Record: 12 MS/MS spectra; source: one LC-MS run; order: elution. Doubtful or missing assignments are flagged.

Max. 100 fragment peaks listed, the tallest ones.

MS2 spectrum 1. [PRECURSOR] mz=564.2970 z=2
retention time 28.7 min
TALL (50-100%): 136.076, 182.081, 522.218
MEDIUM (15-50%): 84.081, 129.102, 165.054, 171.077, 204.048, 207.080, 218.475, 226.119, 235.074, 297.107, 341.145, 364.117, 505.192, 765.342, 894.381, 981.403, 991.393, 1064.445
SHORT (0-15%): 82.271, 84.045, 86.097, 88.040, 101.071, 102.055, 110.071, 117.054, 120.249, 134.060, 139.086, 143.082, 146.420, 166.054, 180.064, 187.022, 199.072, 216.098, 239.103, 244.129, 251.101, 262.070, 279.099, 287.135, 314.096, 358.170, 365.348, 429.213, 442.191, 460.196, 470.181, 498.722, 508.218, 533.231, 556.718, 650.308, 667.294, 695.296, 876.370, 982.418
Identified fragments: none made
Call: no peptide assigned

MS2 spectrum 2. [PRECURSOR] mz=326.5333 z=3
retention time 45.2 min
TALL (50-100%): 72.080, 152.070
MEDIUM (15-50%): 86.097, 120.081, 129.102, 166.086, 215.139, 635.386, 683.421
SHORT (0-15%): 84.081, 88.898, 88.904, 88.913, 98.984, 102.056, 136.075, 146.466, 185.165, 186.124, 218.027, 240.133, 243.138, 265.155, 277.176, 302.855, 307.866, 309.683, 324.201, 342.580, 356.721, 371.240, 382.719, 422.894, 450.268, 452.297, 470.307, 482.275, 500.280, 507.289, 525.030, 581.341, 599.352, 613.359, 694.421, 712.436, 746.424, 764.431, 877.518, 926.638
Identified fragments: none made
Call: unknown

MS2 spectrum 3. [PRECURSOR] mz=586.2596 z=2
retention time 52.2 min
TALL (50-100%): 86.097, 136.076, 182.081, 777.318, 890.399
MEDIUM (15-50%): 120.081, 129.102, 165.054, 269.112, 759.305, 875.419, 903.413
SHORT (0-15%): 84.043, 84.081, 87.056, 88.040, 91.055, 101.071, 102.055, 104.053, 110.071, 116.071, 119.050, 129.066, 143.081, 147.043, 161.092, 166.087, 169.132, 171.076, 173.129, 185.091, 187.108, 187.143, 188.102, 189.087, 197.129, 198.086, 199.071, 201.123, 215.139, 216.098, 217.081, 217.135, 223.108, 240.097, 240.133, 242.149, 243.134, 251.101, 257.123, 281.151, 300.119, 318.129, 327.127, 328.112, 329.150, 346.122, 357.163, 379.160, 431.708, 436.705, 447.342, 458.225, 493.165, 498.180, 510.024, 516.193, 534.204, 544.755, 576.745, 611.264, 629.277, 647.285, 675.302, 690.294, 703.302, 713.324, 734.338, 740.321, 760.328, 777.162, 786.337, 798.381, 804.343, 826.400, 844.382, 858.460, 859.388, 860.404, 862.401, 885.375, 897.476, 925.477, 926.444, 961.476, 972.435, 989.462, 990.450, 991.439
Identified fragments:
- y1 +Y, 182.08
- y2 +S, 269.11
- b2 +ST, 189.09
- b3 +E, 318.13
- b5 +SE, 534.20
- b6 +L, 647.29
- b8 +QQ, 903.41
- y2-18, 251.10
- y3-18, 379.16
- b2-18, 171.08
- b3-18, 300.12
- b5-18, 516.19
- b6-18, 629.28
- b9-18, 972.44
- a2, 161.09
- internal-ESE-18, 328.11
- internal-ESE, 346.12
- internal-SELQ, 458.23
- L/I immonium, 86.10
- Q immonium, 101.07
- E immonium, 102.06
- Y immonium, 136.08
Call: STESELQQSY
Est. probability: 95%

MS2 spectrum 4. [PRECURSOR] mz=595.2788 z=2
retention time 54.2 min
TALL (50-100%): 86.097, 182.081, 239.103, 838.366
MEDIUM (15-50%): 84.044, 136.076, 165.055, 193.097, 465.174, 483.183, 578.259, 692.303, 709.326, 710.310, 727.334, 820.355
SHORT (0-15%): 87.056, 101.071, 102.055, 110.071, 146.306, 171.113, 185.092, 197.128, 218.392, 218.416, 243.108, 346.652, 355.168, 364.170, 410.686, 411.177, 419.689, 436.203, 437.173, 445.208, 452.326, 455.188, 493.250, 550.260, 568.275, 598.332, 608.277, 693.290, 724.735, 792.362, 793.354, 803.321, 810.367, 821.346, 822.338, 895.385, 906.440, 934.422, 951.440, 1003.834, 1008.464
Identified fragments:
- y1 +Y, 182.08
- y2 +G, 239.10
- b4, 483.18
- b6 +IN, 710.31
- b7 +Q, 838.37
- b7^2, 419.69
- b8 +I, 951.44
- b9 +G, 1008.46
- b4-18, 465.17
- b5-18, 578.26
- b6-18, 692.30
- b6-17, 693.29
- b6-18^2, 346.65
- b7-18, 820.36
- b7-17, 821.35
- b7-18^2, 410.69
- b7-17^2, 411.18
- b8-17, 934.42
- a1, 102.06
- a4, 455.19
- internal-IG, 171.11
- internal-NQ, 243.11
- internal-HINQ, 493.25
- E-18 immonium, 84.04
- L/I immonium, 86.10
- N immonium, 87.06
- Q immonium, 101.07
- H immonium, 110.07
- Y immonium, 136.08
Call: ETDHINQIGY
Est. probability: 95%

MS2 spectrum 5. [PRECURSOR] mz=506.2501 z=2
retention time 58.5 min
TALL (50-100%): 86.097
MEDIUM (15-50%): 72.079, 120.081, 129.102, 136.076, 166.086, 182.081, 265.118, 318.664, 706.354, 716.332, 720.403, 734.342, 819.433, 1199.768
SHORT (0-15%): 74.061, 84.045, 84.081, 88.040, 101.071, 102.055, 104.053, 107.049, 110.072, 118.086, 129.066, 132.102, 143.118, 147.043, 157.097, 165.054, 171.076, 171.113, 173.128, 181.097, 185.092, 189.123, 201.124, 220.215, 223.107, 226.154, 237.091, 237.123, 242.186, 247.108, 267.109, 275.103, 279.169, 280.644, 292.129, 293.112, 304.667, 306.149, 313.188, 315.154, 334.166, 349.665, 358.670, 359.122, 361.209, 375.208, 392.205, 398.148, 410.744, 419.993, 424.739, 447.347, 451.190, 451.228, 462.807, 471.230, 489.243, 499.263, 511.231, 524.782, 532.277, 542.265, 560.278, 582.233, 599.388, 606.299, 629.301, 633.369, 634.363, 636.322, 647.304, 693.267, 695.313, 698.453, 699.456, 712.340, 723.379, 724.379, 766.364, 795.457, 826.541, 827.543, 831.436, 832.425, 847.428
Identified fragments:
- y1 +V, 118.09
- y2 +A, 189.12
- b2 +SP, 185.09
- b4 +HE, 451.19
- b5 +M, 582.23
- b6 +L, 695.31
- y2-18, 171.11
- a2, 157.10
- internal-LQA, 313.19
- internal-HEM, 398.15
- internal-HEML, 511.23
- V immonium, 72.08
- E-18 immonium, 84.05
- L/I immonium, 86.10
- Q immonium, 101.07
- E immonium, 102.06
- M immonium, 104.05
- H immonium, 110.07
Call: SPHEMLQAV
Est. probability: 65%

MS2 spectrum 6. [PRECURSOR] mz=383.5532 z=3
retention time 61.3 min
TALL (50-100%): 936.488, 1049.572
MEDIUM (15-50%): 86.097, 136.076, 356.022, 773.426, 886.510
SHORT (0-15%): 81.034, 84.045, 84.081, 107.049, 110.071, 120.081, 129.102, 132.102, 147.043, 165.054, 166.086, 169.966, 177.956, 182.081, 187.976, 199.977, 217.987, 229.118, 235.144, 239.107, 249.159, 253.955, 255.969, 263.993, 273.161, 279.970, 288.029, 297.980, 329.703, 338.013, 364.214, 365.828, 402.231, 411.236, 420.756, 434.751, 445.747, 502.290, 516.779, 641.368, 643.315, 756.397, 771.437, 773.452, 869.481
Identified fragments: none made
Call: no peptide assigned

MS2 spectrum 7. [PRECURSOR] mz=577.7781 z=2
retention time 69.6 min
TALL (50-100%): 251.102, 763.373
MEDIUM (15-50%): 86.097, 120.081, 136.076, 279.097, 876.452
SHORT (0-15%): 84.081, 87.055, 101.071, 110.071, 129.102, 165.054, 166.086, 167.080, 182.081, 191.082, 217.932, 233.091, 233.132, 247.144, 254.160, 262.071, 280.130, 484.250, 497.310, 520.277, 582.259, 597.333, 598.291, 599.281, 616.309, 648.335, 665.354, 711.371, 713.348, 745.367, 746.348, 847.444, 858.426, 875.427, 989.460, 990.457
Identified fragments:
- y1 +F, 166.09
- y2 +N, 280.13
- y6, 763.37
- y7 +L, 876.45
- b2 +DY, 279.10
- b7, 875.43
- b8 +N, 989.46
- y6-18, 745.37
- y6-17, 746.35
- a2, 251.10
- internal-PR, 254.16
- internal-PRTE, 484.25
- internal-PRTEN, 598.29
- L/I immonium, 86.10
- N immonium, 87.06
- F immonium, 120.08
- Y immonium, 136.08
Call: DYLPRTENF
Est. probability: 80%

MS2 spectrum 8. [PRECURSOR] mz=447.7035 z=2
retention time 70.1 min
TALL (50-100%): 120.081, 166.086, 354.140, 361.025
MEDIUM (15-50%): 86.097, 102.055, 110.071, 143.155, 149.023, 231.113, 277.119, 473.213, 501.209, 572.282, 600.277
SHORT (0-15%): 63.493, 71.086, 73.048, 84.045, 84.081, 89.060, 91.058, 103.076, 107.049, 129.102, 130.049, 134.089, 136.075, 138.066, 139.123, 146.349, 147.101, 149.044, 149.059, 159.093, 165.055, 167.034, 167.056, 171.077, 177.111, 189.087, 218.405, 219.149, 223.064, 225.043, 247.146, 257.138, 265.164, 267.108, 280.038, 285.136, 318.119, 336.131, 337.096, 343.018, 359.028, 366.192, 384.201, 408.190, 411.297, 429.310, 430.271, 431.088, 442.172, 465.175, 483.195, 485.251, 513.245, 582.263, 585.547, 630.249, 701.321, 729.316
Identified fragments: none made
Call: none found

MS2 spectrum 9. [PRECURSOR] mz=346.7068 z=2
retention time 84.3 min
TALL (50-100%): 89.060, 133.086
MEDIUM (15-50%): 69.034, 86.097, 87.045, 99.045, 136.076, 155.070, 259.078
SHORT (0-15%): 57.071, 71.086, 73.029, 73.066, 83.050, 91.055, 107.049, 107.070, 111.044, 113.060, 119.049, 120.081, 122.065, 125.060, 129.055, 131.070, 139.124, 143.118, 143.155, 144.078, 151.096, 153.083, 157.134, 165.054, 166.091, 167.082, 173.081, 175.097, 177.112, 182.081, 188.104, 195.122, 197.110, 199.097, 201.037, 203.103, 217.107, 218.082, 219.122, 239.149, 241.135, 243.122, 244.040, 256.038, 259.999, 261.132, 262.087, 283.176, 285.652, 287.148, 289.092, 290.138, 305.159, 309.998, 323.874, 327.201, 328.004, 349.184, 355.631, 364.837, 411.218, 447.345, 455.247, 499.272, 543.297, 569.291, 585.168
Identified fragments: none made
Call: none found

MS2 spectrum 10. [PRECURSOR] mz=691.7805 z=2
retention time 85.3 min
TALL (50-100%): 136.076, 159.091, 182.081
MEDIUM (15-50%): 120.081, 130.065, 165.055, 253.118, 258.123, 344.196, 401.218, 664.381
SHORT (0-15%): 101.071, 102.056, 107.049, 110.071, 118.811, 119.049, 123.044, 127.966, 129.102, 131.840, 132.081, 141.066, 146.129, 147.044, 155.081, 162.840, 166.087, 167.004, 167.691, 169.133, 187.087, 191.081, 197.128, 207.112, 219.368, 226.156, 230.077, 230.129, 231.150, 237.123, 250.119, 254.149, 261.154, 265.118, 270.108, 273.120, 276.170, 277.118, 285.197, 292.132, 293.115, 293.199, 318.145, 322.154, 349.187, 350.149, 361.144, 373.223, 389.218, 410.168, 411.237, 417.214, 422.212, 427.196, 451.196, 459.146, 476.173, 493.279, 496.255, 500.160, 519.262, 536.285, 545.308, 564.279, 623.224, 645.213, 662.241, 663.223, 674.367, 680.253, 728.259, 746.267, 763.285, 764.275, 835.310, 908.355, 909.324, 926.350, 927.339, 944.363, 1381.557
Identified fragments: none made
Call: no reliable match

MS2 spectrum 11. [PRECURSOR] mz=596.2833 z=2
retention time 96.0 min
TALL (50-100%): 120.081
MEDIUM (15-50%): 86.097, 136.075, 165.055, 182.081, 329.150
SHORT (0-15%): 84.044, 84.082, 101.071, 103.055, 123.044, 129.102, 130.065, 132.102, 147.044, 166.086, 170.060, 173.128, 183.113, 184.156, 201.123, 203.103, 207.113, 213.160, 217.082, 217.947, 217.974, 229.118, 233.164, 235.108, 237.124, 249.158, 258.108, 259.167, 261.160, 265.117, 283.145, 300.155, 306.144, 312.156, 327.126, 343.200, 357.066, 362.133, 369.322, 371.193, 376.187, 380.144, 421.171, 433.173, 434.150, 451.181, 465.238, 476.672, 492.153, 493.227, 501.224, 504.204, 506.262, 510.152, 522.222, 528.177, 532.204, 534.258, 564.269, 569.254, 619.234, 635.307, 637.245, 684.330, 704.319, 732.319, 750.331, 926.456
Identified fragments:
- y1 +Y, 182.08
- y2 +F, 329.15
- b2 +IS, 201.12
- b4 +EY, 493.23
- b5 +A, 564.27
- b6 +A, 635.31
- b7 +D, 750.33
- b2-18, 183.11
- b3-18, 312.16
- b7-18, 732.32
- a2, 173.13
- a4, 465.24
- internal-YA-28, 207.11
- internal-SE, 217.08
- internal-DI, 229.12
- internal-IF-28, 233.16
- internal-YA, 235.11
- internal-AAD, 258.11
- internal-IF, 261.16
- internal-ADI, 300.16
- internal-YAA, 306.14
- internal-SEY-18, 362.13
- internal-AADI, 371.19
- internal-DIF, 376.19
- internal-SEY, 380.14
- internal-YAAD, 421.17
- internal-SEYA, 451.18
- E-18 immonium, 84.04
- L/I immonium, 86.10
- F immonium, 120.08
- Y immonium, 136.08
Call: ISEYAADIFY
Est. probability: 98%

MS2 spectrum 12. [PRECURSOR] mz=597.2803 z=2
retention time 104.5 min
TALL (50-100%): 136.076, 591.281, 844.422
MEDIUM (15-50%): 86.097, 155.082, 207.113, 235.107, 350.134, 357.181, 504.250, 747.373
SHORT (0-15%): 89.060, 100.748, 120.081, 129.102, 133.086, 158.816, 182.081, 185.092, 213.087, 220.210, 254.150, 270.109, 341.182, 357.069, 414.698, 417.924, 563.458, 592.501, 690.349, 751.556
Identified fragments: none made
Call: no peptide assigned

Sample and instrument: Sample from Homo sapiens. Recorded for this sample: extract: MHC class I immunoprecipitated peptides. No protease was added before measurement. MS used: orbitrap.